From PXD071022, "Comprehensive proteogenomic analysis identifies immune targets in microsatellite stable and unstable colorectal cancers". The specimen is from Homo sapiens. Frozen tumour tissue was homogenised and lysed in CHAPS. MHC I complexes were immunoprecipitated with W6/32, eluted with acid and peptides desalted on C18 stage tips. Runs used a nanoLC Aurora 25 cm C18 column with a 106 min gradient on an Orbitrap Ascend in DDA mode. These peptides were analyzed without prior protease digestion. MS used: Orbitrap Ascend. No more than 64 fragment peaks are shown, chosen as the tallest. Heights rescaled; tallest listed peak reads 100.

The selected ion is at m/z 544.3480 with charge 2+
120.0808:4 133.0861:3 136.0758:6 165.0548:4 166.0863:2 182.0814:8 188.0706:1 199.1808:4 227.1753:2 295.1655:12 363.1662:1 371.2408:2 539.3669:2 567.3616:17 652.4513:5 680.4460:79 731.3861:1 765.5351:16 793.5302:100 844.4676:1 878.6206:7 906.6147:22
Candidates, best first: {"RTLPVLLLY": "99%"}
Mods: none; Calculated mass: 1086.6801 Da; Explained intensity: 94%; Bonds covered: 5 of 8; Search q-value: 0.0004; Protein: Dual E2 ubiquitin-conjugating enzyme/E3 ubiquitin-protein ligase BIRC6 (BIRC6, Q9NR09); Protein's organism: Homo sapiens; Measured neutral mass: 1086.681 Da; Residues the ladder does not order: R1-L3, P4-V5
Fragment ions:
- 182.0814: y1
- 295.1655: y2
- 371.2408: b3
- 567.3616: b5
- 680.4460: b6
- 793.5302: b7
- 906.6147: b8
- 539.3669: a5
- 652.4513: a6
- 765.5351: a7
- 878.6206: a8
- 199.1808: LL-CO internal
- 227.1753: LL internal
- 136.0758: Imm-Y